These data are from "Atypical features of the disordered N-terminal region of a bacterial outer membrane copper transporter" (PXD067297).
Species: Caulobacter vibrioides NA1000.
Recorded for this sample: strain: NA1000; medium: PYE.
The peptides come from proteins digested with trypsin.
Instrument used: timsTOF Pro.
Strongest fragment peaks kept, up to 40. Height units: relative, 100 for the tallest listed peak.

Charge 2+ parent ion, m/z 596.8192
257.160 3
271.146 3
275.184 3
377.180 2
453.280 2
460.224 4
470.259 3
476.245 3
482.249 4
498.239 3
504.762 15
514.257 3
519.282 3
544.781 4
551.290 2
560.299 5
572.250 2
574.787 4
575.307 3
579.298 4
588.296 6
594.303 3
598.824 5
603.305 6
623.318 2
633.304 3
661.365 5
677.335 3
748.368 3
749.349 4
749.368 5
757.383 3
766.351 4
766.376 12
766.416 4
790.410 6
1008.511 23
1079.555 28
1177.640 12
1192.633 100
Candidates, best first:
1. IAGK(cam)YAEQQK: fairly high
Precursor error: -0.8 ppm; Intensity explained: 70%; Backbone bonds with an ion: 7 of 9; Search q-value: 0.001; Protein: Ribosome-recycling factor (frr, B8GWS0); Position in protein: 119-128; Species: Caulobacter vibrioides; Measured neutral mass: 1191.624 Da; Residues whose order the peaks leave open: Q8-K10
Labelled peaks:
257.160 3 y2-H2O+
271.146 3 unknown
275.184 3 unknown
377.180 2 unknown
453.280 2 unknown
460.224 4 unknown
470.259 3 unknown
476.245 3 y7++
482.249 4 unknown
498.239 3 unknown
504.762 15 y8++
514.257 3 y4-H2O+
519.282 3 unknown
544.781 4 unknown
551.290 2 unknown
560.299 5 unknown
572.250 2 unknown
574.787 4 unknown
575.307 3 unknown
579.298 4 unknown
588.296 6 prec-NH3++
594.303 3 unknown
598.824 5 unknown
603.305 6 y5+
623.318 2 unknown
633.304 3 unknown
661.365 5 b6+
677.335 3 unknown
748.368 3 y6-H2O+
749.349 4 y6-NH3+
749.368 5 unknown
757.383 3 unknown
766.351 4 unknown
766.376 12 y6+
766.416 4 unknown
790.410 6 b7+
1008.511 23 y8+
1079.555 28 y9+
1177.640 12 unknown
1192.633 100 prec+